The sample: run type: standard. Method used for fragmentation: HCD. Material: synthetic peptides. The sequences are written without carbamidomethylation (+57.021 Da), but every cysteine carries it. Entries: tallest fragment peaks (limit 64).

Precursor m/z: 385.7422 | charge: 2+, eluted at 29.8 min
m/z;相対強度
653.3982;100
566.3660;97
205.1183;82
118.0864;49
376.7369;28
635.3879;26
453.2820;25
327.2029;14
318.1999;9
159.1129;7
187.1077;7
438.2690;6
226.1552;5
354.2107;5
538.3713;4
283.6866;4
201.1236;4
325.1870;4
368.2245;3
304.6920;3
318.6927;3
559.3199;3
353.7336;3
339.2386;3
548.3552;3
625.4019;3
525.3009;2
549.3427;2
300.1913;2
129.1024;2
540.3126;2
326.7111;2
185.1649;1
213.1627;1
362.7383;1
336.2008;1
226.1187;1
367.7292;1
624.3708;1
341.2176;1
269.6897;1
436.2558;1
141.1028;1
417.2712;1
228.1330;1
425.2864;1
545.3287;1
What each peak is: 118.0864 (y1) | 205.1183 (y2) | 318.1999 (y3) | 417.2712 (y4) | 545.3287 (y5) | 226.1552 (b2) | 354.2107 (b3) | 453.2820 (b4) | 566.3660 (b5) | 283.6866 (b5++) | 653.3982 (b6) | 327.2029 (b6++) | 187.1077 (y2-H2O) | 300.1913 (y3-H2O) | 624.3708 (y6-H2O) | 336.2008 (b3-H2O) | 436.2558 (b4-NH3) | 548.3552 (b5-H2O) | 549.3427 (b5-NH3) | 635.3879 (b6-H2O) | 318.6927 (b6-NH3++) | 425.2864 (a4) | 538.3713 (a5) | 625.4019 (a6) | 376.7369 (precursor-H2O++) | 201.1236 (LS internal) | 226.1187 (PQ internal) | 228.1330 (QV internal) | 325.1870 (PQV internal) | 341.2176 (QVL internal) | 438.2690 (PQVL internal) | 525.3009 (PQVLS internal)
Top hit: KPQVLSV
Probability: 0.99
Mods: none; Formula: C35H63N9O10; Precursor mass error: +0.1 ppm; Precursor neutral mass: 769.470 Da